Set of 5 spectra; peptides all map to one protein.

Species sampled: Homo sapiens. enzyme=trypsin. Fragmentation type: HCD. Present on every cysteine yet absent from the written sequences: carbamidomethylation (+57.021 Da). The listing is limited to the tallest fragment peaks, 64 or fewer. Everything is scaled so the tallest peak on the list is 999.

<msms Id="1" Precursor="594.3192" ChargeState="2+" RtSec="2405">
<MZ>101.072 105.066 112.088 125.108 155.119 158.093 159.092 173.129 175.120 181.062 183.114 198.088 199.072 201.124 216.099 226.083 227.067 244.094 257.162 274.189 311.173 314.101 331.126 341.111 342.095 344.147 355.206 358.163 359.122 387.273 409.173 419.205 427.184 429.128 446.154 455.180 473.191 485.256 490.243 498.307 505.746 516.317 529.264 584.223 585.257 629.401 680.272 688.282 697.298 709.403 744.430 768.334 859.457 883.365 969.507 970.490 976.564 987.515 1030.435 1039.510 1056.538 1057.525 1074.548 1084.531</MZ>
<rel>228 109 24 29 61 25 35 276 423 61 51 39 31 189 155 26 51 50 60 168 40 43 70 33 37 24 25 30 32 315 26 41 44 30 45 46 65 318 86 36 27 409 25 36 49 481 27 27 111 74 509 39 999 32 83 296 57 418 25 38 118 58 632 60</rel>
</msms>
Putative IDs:
* LSQDDLEIVR | almost certain, 99%
Fragment annotation: 175.120 -> y1; 274.189 -> y2; 387.273 -> y3; 516.317 -> y4; 629.401 -> y5; 744.430 -> y6; 859.457 -> y7; 987.515 -> y8; 1074.548 -> y9; 201.124 -> b2; 158.093 -> y1-NH3; 257.162 -> y2-NH3; 498.307 -> y4-H2O; 969.507 -> y8-H2O; 970.490 -> y8-NH3; 485.256 -> y8-H2O 2+; 1056.538 -> y9-H2O; 1057.525 -> y9-NH3; 529.264 -> y9-NH3 2+; 183.114 -> b2-H2O; 311.173 -> b3-H2O; 427.184 -> b4-NH3; 173.129 -> a2; 198.088 -> int SQ-H2O; 216.099 -> int SQ; 244.094 -> int QD; 331.126 -> int SQD; 344.147 -> int DDL; 358.163 -> int DLE; 359.122 -> int QDD; 446.154 -> int SQDD; 473.191 -> int DDLE; 101.072 -> immonium Q; 112.088 -> immonium R-NH3

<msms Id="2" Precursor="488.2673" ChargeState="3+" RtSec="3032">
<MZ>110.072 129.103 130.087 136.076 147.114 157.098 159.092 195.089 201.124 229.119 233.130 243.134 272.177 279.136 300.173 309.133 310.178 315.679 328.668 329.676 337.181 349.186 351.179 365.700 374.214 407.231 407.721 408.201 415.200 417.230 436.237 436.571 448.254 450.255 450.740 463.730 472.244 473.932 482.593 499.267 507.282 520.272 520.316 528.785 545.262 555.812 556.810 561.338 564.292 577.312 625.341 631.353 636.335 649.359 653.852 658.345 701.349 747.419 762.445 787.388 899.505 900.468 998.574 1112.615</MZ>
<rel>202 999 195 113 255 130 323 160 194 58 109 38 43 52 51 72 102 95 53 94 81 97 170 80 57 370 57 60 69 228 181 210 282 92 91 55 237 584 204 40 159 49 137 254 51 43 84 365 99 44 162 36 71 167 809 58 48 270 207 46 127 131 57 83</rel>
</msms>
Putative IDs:
* [Carbamyl]-IGHNVHLELPYK | almost certain, 99%
Fragment annotation: 147.114 -> y1; 310.178 -> y2; 407.231 -> y3; 520.316 -> y4; 649.359 -> y5; 762.445 -> y6; 899.505 -> y7; 450.255 -> y7 2+; 998.574 -> y8; 1112.615 -> y9; 556.810 -> y9 2+; 625.341 -> y10 2+; 417.230 -> y10 3+; 653.852 -> y11 2+; 436.237 -> y11 3+; 157.098 -> b1; 351.179 -> b3; 564.292 -> b5; 701.349 -> b6; 407.721 -> b7 2+; 472.244 -> b8 2+; 528.785 -> b9 2+; 577.312 -> b10 2+; 130.087 -> y1-NH3; 631.353 -> y5-H2O; 463.730 -> b8-NH3 2+; 520.272 -> b9-NH3 2+; 129.103 -> a1; 482.593 -> precursor-NH3 3+; 195.089 -> int GH; 243.134 -> int LE; 309.133 -> int GHN; 408.201 -> int GHNV; 110.072 -> immonium H; 136.076 -> immonium Y; 436.571 -> y11 3+ isotope

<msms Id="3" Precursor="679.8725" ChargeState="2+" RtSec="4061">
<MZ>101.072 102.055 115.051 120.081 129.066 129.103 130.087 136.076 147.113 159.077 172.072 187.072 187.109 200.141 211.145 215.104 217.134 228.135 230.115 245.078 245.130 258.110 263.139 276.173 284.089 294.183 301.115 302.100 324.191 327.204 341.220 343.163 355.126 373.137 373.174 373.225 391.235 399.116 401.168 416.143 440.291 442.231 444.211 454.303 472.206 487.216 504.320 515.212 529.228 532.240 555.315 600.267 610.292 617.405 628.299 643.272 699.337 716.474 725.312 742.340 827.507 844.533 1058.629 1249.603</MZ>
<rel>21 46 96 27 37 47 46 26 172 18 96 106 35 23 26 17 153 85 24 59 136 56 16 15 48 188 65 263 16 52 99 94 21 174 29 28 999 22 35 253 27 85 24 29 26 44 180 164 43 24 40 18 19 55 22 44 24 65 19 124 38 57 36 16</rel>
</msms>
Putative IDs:
* [Carbamyl]-AGEDVQVLIPFK | almost certain, 99%
Fragment annotation: 147.113 -> y1; 294.183 -> y2; 391.235 -> y3; 504.320 -> y4; 617.405 -> y5; 716.474 -> y6; 844.533 -> y7; 1058.629 -> y9; 115.051 -> b1; 172.072 -> b2; 301.115 -> b3; 416.143 -> b4; 515.212 -> b5; 643.272 -> b6; 742.340 -> b7; 129.103 -> y1-H2O; 130.087 -> y1-NH3; 276.173 -> y2-H2O; 373.225 -> y3-H2O; 827.507 -> y7-NH3; 725.312 -> b7-NH3; 487.216 -> a5; 159.077 -> int GE-CO; 187.072 -> int GE; 187.109 -> int DV-CO; 200.141 -> int VQ-CO; 211.145 -> int IP; 215.104 -> int DV; 217.134 -> int PF-CO; 228.135 -> int VQ; 245.078 -> int ED; 245.130 -> int PF; 284.089 -> int GED-H2O; 302.100 -> int GED; 327.204 -> int VQV; 341.220 -> int QVL; 343.163 -> int DVQ; 401.168 -> int GEDV; 440.291 -> int VQVL; 442.231 -> int DVQV; 454.303 -> int QVLI; 472.206 -> int EDVQ; 101.072 -> immonium Q; 102.055 -> immonium E; 120.081 -> immonium F

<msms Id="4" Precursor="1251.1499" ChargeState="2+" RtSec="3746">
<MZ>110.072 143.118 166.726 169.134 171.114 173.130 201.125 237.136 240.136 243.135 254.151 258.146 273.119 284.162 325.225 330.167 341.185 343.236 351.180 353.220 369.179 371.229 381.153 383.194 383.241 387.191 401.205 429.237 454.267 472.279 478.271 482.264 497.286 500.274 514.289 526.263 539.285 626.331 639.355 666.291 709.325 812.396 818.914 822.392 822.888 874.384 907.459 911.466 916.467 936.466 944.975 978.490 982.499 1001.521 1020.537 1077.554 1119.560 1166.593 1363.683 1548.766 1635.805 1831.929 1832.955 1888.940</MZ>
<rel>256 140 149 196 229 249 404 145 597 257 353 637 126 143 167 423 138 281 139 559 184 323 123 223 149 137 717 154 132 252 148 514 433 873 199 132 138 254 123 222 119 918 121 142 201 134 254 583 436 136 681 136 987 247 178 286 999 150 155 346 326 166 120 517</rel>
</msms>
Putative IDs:
* VASIEIGPVSGQIMHAVGEEGGHVK | almost certain, 99%
Fragment annotation: 383.241 -> y3; 497.286 -> y5; 626.331 -> y6; 812.396 -> y8; 911.466 -> y9; 982.499 -> y10; 1119.560 -> y11; 1363.683 -> y13; 1548.766 -> y15; 1635.805 -> y16; 1831.929 -> y18; 916.467 -> y18 2+; 1888.940 -> y19; 944.975 -> y19 2+; 1001.521 -> y20 2+; 171.114 -> b2; 258.146 -> b3; 371.229 -> b4; 500.274 -> b5; 907.459 -> y18-H2O 2+; 936.466 -> y19-NH3 2+; 240.136 -> b3-H2O; 353.220 -> b4-H2O; 482.264 -> b5-H2O; 143.118 -> a2; 343.236 -> a4; 472.279 -> a5; 173.130 -> int SI-CO; 201.125 -> int SI; 237.136 -> int HV; 243.135 -> int IE; 254.151 -> int GPV; 273.119 -> int SGQ; 284.162 -> int PVS; 330.167 -> int SIE; 341.185 -> int GPVS; 351.180 -> int GGHV; 381.153 -> int EGGH; 401.205 -> int ASIE; 110.072 -> immonium H

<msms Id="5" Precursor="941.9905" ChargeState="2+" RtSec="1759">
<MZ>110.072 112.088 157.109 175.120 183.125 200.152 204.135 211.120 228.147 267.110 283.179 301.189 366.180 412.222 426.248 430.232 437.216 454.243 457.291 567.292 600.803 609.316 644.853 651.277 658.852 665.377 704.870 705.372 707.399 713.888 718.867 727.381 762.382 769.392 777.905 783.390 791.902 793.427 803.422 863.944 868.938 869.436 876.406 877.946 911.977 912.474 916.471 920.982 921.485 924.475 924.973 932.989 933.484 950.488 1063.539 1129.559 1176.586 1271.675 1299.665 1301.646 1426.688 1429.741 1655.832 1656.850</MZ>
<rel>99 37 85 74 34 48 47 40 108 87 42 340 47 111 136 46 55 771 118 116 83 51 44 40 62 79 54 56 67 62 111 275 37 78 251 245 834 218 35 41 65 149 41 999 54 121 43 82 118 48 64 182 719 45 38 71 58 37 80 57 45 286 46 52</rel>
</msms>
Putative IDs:
* RAPEPRPEFHVHEPGK | almost certain, 99%
Fragment annotation: 204.135 -> y2; 301.189 -> y3; 430.232 -> y4; 567.292 -> y5; 803.422 -> y7; 950.488 -> y8; 1176.586 -> y10; 1429.741 -> y12; 1655.832 -> y14; 863.944 -> y15 2+; 228.147 -> b2; 454.243 -> b4; 707.399 -> b6; 609.316 -> b10 2+; 658.852 -> b11 2+; 727.381 -> b12 2+; 791.902 -> b13 2+; 868.938 -> b15 2+; 283.179 -> y3-H2O; 412.222 -> y4-H2O; 211.120 -> b2-NH3; 437.216 -> b4-NH3; 916.471 -> b8-NH3; 1063.539 -> b9-NH3; 600.803 -> b10-NH3 2+; 1299.665 -> b11-NH3; 718.867 -> b12-NH3 2+; 783.390 -> b13-NH3 2+; 200.152 -> a2; 426.248 -> a4; 932.989 -> precursor-H2O 2+; 267.110 -> int HE; 366.180 -> int VHE; 110.072 -> immonium H; 112.088 -> immonium R-NH3

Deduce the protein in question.
Titin (TTN, Q8WZ42).